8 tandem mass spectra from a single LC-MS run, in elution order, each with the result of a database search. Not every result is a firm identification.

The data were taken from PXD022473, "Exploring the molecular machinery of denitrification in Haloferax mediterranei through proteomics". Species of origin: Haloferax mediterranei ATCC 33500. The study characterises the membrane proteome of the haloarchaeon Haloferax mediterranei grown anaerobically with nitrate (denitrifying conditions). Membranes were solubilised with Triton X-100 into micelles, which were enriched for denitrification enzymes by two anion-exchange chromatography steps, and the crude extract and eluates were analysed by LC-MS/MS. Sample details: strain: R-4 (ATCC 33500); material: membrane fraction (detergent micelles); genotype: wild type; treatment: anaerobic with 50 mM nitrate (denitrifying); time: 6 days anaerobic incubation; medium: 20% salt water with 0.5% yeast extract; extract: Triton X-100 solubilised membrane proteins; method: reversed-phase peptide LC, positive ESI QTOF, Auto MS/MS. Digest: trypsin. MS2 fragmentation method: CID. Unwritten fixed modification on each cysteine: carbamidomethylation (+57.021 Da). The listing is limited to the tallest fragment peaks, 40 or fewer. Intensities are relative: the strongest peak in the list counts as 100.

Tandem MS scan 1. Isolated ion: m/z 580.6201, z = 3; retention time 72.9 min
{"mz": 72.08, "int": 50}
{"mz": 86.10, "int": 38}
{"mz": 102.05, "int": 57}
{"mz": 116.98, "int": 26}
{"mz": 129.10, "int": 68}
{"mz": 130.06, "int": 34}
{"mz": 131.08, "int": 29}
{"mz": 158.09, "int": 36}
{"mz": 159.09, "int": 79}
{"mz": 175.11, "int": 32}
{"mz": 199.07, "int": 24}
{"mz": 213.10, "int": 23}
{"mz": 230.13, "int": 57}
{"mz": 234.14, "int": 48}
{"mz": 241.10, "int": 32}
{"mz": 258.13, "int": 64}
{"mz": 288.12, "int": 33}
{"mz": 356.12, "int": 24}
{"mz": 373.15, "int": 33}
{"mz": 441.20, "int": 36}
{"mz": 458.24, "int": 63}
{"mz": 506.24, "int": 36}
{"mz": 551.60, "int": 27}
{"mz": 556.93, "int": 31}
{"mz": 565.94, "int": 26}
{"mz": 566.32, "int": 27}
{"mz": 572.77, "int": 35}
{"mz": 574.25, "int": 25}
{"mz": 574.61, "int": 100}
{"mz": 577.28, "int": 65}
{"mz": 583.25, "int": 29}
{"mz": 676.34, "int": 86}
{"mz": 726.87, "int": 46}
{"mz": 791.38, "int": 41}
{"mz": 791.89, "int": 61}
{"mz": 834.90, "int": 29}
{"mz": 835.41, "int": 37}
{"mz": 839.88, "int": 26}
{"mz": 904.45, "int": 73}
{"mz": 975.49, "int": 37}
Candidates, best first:
1) ASEIAALATSPDELVSK plus a potassium ion in place of a proton (+37.956 Da), site not determined: 0.25
Interpreted peaks: 72.08 is Imm-V, 86.10 is Imm-L/I, 102.05 is Imm-E, 129.10 is y(1)-H2O, 131.08 is a(2), 234.14 is y(2), 288.12 is b(3), 574.61 is precursor-H2O³⁺, 726.87 is y(14)²⁺, 791.38 is y(15)²⁺, 834.90 is y(16)²⁺, 835.41 is y(16)²⁺ iso1

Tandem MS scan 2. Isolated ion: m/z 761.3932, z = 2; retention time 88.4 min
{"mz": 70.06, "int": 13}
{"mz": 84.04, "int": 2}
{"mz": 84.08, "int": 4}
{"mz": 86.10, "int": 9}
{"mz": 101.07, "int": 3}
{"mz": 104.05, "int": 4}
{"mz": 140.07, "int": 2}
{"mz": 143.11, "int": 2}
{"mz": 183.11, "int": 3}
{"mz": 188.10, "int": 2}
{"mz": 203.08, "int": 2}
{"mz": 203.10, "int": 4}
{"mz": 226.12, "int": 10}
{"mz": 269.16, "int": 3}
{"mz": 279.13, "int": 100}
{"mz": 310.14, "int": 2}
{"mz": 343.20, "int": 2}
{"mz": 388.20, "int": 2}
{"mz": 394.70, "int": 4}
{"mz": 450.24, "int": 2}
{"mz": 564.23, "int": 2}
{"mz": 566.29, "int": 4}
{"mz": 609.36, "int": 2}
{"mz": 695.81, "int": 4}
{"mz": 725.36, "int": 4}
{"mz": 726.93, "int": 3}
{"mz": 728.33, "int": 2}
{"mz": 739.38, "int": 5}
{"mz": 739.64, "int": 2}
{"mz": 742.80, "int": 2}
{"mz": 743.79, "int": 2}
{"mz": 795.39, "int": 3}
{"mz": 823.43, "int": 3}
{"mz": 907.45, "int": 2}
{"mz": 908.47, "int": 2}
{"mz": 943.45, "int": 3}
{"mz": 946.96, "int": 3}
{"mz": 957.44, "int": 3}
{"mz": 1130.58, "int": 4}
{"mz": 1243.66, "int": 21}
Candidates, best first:
1) VDKPQSGTLFGIPY: 0.25
Interpreted peaks: 70.06 is Imm-P, 84.04 is Imm-Q-NH3, 84.08 is Imm-K-NH3, 86.10 is Imm-L/I, 101.07 is Imm-Q, 226.12 is int(PQ), 279.13 is y(2), 343.20 is b(3), 795.39 is b(8)-H2O, 908.47 is b(9)-H2O, 1130.58 is b(11), 1243.66 is b(12)

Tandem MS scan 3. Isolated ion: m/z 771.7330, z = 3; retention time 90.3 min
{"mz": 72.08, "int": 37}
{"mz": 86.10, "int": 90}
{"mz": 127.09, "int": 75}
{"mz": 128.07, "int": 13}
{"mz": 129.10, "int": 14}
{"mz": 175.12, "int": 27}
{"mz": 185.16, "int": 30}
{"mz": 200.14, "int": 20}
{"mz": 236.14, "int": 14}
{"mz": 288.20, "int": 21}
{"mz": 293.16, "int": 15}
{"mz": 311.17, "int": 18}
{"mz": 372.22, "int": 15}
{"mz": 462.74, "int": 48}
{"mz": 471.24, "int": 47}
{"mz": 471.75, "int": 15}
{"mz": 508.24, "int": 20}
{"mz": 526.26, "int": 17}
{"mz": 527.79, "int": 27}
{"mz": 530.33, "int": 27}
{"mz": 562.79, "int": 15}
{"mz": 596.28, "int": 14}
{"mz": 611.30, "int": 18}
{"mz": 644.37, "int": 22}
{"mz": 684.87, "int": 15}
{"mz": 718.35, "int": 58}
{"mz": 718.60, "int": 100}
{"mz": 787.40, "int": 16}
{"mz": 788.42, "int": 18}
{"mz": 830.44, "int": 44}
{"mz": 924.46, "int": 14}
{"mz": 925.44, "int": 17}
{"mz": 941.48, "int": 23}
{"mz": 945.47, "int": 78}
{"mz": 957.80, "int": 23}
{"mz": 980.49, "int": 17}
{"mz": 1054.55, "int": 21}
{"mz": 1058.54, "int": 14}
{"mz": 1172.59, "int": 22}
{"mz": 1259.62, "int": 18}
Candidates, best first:
1) NPVGTGPFK(+43.01)LSNLDDANEIIR: 0.90
Mods: carbamylation on K9; Molecular formula: C100H161N29O34
Interpreted peaks: 72.08 is Imm-V, 86.10 is Imm-L/I, 175.12 is y(1), 288.20 is y(2), 293.16 is b(3)-H2O, 311.17 is b(3), 372.22 is int(K(+43.01)LS), 462.74 is b(9)-NH3²⁺, 471.24 is b(9)²⁺, 508.24 is b(6)-H2O, 526.26 is b(6), 527.79 is b(10)²⁺, 530.33 is y(4), 562.79 is b(11)-NH3²⁺, 644.37 is y(5), 684.87 is b(13)²⁺, 830.44 is y(7), 924.46 is b(9)-NH3, 941.48 is b(9), 945.47 is y(8), 1054.55 is b(10), 1058.54 is y(9), 1172.59 is y(10), 1259.62 is y(11)

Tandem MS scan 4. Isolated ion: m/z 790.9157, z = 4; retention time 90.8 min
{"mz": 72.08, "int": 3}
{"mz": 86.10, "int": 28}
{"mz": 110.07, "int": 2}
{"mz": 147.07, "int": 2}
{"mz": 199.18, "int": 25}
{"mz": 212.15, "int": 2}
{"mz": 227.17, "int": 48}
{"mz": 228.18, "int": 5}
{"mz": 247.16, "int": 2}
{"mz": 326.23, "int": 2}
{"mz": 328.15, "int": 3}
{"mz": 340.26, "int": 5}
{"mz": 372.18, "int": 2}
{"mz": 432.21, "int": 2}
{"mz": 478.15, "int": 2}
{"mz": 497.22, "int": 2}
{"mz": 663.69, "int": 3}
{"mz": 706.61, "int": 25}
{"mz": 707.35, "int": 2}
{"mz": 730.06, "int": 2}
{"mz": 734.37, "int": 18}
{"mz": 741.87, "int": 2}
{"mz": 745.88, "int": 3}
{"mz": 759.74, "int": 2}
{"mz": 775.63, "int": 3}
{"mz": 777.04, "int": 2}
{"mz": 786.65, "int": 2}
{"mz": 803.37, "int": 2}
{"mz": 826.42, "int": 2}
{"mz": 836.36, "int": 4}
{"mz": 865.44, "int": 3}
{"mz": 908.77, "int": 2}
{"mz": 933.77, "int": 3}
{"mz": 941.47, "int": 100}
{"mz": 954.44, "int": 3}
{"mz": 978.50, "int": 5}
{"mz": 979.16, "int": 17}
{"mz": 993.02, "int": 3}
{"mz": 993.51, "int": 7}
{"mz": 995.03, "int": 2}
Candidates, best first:
1) ILLPETWQGHPLGLDYDQ(+0.98)ERPQIATLR: 0.30
2) ILLPETWQGHPLGLDYDQERPQ(+0.98)IATLR: 0.25
These differ only in where the modification sits.
Interpreted peaks for the leading candidate: 86.10 is Imm-L/I, 110.07 is Imm-H, 199.18 is a(2), 227.17 is b(2), 328.15 is int(PET), 340.26 is b(3), 734.37 is y(25)⁴⁺, 745.88 is y(12)²⁺, 786.65 is precursor-NH3⁴⁺, 908.77 is y(23)³⁺, 993.51 is y(17)²⁺

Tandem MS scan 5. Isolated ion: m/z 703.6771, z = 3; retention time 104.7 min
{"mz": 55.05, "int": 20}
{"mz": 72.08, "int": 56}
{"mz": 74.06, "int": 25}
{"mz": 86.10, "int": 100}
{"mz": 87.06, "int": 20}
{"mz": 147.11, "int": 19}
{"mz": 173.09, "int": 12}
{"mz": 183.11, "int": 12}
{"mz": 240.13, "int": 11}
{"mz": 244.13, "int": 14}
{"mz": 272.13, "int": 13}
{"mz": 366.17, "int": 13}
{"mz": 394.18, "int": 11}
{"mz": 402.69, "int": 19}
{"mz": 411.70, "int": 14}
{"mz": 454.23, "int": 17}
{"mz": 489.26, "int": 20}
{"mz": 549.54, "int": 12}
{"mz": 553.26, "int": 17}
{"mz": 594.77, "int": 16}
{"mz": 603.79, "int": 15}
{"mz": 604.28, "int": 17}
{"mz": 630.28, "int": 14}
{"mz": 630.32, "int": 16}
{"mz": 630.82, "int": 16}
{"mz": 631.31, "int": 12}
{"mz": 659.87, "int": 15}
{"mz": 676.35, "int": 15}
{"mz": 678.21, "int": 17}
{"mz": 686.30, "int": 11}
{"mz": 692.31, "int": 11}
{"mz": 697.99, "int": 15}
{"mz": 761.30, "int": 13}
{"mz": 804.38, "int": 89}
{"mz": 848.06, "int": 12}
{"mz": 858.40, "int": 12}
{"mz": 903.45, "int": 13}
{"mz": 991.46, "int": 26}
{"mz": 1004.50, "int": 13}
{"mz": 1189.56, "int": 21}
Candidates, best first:
1) VN(+0.98)NTFDSVLNTVWEDNLK: 0.55
2) VNN(+0.98)TFDSVLNTVWEDNLK: 0.30
These differ only in where the modification sits.
Interpreted peaks for the leading candidate: 72.08 is Imm-V, 74.06 is y(1)²⁺, 86.10 is Imm-L/I, 87.06 is Imm-N, 147.11 is y(1), 394.18 is y(6)-NH3²⁺, 402.69 is y(6)²⁺, 489.26 is y(4), 697.99 is precursor-NH3³⁺, 761.30 is b(7)-H2O, 804.38 is y(6), 903.45 is y(7), 991.46 is b(9), 1004.50 is y(8)

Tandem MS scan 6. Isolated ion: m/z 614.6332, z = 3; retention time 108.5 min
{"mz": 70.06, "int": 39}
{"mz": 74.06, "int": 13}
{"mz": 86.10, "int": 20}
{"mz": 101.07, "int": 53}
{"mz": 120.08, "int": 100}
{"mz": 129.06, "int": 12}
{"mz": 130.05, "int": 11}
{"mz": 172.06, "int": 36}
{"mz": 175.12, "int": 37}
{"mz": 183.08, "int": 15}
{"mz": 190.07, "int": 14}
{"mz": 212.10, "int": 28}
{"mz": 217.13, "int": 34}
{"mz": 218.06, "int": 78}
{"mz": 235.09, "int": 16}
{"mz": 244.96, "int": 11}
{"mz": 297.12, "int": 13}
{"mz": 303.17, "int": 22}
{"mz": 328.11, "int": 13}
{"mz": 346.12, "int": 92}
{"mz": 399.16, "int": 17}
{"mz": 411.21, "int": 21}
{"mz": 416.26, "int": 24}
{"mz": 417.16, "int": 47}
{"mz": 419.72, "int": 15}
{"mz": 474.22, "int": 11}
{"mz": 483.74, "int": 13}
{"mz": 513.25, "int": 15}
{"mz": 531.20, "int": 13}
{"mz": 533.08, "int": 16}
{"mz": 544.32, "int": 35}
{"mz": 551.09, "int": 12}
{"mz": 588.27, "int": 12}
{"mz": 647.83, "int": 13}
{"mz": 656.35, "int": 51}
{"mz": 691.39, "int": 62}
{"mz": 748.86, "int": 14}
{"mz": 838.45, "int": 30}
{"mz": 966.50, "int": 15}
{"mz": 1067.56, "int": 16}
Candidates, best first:
1) SEQ(+0.98)ANPFTQFFQLQR: 0.65
Interpreted peaks: 70.06 is Imm-P, 86.10 is Imm-L/I, 101.07 is Imm-Q, 120.08 is Imm-F, 175.12 is y(1), 212.10 is int(NP), 303.17 is y(2), 328.11 is b(3)-H2O, 346.12 is b(3), 399.16 is b(4)-H2O, 411.21 is y(6)-NH3²⁺, 416.26 is y(3), 417.16 is b(4), 531.20 is b(5), 544.32 is y(4), 647.83 is y(10)-NH3²⁺, 656.35 is y(10)²⁺, 691.39 is y(5), 838.45 is y(6), 966.50 is y(7), 1067.56 is y(8)

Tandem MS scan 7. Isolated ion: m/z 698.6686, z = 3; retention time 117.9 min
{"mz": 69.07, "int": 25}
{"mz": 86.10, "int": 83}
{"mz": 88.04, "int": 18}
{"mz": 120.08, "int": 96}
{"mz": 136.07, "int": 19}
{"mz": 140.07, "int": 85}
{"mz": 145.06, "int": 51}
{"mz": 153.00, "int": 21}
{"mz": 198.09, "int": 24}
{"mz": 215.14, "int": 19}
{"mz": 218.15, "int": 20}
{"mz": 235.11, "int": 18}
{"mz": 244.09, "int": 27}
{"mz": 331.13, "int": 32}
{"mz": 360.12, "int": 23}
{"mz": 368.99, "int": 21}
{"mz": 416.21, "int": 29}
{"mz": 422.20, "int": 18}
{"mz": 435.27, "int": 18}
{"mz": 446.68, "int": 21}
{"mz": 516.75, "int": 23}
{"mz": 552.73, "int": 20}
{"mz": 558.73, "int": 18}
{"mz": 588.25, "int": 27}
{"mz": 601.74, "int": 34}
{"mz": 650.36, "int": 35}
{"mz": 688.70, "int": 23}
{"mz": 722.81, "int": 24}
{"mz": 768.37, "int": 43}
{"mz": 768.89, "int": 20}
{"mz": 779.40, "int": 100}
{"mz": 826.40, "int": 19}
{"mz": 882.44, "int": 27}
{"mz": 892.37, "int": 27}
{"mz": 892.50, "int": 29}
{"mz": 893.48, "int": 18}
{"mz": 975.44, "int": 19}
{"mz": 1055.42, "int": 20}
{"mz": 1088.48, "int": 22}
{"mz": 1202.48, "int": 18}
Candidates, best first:
1) SGADLDPVDYFIEGGTLFR with a sodium ion in place of a proton (+21.982 Da) (unlocalised): 0.90
Interpreted peaks: 86.10 is Imm-L/I, 88.04 is Imm-D, 120.08 is Imm-F, 136.07 is Imm-Y, 145.06 is b(2), 198.09 is b(3)-H2O, 215.14 is int(TL), 331.13 is b(4), 435.27 is y(3), 650.36 is y(6), 768.37 is y(13)²⁺, 779.40 is y(7), 882.44 is y(15)²⁺, 892.37 is b(9), 892.50 is y(8), 1055.42 is b(10), 1202.48 is b(11)

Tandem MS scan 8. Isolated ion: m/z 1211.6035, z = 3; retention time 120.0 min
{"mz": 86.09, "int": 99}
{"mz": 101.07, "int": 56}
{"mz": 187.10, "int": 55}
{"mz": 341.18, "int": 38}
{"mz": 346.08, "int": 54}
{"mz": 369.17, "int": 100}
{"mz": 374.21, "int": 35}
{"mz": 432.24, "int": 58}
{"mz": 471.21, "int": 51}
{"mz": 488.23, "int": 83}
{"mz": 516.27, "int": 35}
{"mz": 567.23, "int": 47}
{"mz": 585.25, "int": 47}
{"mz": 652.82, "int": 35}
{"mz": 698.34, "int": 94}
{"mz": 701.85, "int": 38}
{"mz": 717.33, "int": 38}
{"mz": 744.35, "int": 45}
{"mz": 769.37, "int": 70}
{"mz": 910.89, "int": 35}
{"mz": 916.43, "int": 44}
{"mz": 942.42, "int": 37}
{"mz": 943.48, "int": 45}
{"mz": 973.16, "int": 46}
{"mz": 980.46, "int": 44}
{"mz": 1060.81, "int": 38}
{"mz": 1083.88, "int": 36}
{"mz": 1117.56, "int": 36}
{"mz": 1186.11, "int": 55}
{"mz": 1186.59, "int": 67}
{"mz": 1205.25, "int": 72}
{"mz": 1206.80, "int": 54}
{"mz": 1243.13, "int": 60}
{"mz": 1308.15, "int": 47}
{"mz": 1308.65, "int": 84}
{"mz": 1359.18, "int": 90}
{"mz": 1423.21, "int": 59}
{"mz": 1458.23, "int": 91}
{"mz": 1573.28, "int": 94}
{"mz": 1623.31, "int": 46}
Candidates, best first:
1) EASVTDLAQTMLDEQ(+0.98)LGDLVVVEGDKPVGMVTDR as its M+1 isotope: 0.60
2) EASVTDLAQTMLDEQLGDLVVVEGDKPVGMVTDR as its M+2 isotope: 0.30
A deamidated peptide is hard to tell from a heavier isotope of the unmodified one.
Interpreted peaks for the leading candidate: 86.09 is Imm-L/I, 101.07 is Imm-Q, 341.18 is int(DKP), 369.17 is b(4)-H2O, 488.23 is b(5), 585.25 is b(6)-H2O, 698.34 is b(7)-H2O, 701.85 is y(13)²⁺, 769.37 is b(8)-H2O, 943.48 is y(18)²⁺, 1117.56 is y(10), 1186.59 is y(22)²⁺, 1205.25 is precursor-H2O³⁺, 1243.13 is y(23)²⁺, 1308.65 is y(24)²⁺, 1359.18 is y(25)²⁺, 1423.21 is y(26)²⁺, 1623.31 is y(30)²⁺